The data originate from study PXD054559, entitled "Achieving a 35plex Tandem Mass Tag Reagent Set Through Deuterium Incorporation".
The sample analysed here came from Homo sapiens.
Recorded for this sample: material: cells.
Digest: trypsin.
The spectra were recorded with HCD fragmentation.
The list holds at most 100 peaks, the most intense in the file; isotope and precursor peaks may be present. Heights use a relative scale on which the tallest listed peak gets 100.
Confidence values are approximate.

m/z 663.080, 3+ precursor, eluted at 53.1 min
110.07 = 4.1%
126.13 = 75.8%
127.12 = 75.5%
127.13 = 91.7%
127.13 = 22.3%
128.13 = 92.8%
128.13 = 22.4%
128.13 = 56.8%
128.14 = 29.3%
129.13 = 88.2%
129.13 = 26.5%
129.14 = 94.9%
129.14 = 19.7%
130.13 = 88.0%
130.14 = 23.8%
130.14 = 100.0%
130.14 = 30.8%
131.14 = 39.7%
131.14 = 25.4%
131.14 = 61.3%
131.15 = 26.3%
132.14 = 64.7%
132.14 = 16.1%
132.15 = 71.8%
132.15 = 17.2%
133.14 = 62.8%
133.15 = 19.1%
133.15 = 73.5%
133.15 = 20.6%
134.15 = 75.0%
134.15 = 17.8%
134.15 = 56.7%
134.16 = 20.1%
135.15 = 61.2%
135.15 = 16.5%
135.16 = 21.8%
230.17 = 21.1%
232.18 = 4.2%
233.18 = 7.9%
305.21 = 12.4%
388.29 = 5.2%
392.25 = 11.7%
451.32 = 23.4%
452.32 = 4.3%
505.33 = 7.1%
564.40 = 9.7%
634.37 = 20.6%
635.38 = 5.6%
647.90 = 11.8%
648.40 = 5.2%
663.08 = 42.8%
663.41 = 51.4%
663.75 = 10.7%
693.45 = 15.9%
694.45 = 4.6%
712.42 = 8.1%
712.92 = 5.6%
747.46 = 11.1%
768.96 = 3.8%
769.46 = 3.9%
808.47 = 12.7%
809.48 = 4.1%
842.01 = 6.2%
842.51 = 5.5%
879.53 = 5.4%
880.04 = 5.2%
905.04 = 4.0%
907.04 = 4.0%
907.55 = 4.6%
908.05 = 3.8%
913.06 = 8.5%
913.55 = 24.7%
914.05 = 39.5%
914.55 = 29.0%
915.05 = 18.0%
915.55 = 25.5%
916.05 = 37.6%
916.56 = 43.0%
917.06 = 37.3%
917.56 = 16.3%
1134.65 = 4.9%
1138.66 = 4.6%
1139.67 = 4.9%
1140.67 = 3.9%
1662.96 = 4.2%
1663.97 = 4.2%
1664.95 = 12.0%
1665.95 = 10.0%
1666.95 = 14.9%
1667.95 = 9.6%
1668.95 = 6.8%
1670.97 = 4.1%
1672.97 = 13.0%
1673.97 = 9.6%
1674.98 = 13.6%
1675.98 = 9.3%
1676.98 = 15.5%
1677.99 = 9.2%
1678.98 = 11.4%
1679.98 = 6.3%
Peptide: (+304.21)-SIEIK(+304.21)DELK(+304.21)
Probability: 0.99
Runners-up: none close
Modifications: a TMTpro tag on the N-terminus, a TMTpro tag on K5 and a TMTpro tag on K9
Chemical formula: C71[13C]21H158N14[15N]6O26
Backbone bonds with an ion: 8 of 8
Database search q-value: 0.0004
Species: Homo sapiens
Order taken from the database: none
Ion assignments: {"451.32": "y1", "564.40": "y2", "693.45": "y3", "808.47": "y4", "392.25": "b1", "505.33": "b2", "634.37": "b3", "747.46": "b4", "647.90": "b6(2+)", "712.42": "b7(2+)", "768.96": "b8(2+)", "663.08": "prec(3+)", "305.21": "tag ion", "126.13": "reporter", "127.12": "reporter", "127.13": "reporter", "127.13": "reporter", "128.13": "reporter", "128.13": "reporter", "128.13": "reporter", "128.14": "reporter", "129.13": "reporter", "129.13": "reporter", "129.14": "reporter", "129.14": "reporter", "130.13": "reporter", "130.14": "reporter", "130.14": "reporter", "130.14": "reporter", "131.14": "reporter", "131.14": "reporter", "131.14": "reporter", "131.15": "reporter", "132.14": "reporter", "132.14": "reporter", "132.15": "reporter", "132.15": "reporter", "133.14": "reporter", "133.15": "reporter", "133.15": "reporter", "133.15": "reporter", "134.15": "reporter", "134.15": "reporter", "134.15": "reporter", "134.16": "reporter", "135.15": "reporter", "135.15": "reporter", "135.16": "reporter", "452.32": "y1 iso1", "635.38": "b3 iso1", "648.40": "b6(2+) iso1", "663.41": "prec(3+) iso1", "663.75": "prec(3+) iso2", "694.45": "y3 iso1", "712.92": "b7(2+) iso1", "769.46": "b8(2+) iso1", "809.48": "y4 iso1"}